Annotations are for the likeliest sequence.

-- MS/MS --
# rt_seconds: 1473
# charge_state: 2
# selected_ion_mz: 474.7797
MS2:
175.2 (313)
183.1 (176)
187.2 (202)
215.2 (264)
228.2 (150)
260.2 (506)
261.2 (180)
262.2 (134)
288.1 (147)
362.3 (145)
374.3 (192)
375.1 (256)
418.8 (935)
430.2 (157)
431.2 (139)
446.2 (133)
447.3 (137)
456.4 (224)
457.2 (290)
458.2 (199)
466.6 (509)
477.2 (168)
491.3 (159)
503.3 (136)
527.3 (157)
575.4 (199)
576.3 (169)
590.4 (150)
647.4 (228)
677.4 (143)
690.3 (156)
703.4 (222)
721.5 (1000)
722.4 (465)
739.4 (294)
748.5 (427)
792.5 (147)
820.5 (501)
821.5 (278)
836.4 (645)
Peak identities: y4 at 374.3 | y5 at 503.3 | y7 at 721.5 | y8 at 820.5 | b2 at 228.2 | b3 at 375.1 | b4 at 446.2 | b5 at 575.4 | b7 at 703.4 | y7 iso1 at 722.4 | y8 iso1 at 821.5
First choice: KVFAEGAVK
Probability correct: 98%
Elemental formula: C44H73N11O12; Mass error: +0.9 ppm; Explained intensity: 32%; Bond coverage: 6 of 8; Observed mass: 947.545 Da; Order taken from the database: G6-A7, V8-K9

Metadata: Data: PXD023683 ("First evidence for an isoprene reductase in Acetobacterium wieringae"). The sample: organism: enrichment culture (Acetobacterium wieringae and Comamonas sp.); material: cells; medium: H2/bicarbonate minimal medium; treatment: isoprene; time: 10 days. Proteins were subjected to digestion with trypsin. Spectra from Orbitrap Fusion Lumos, fragmentation method HCD. The fragment scans are low resolution (about ±0.5 m/z).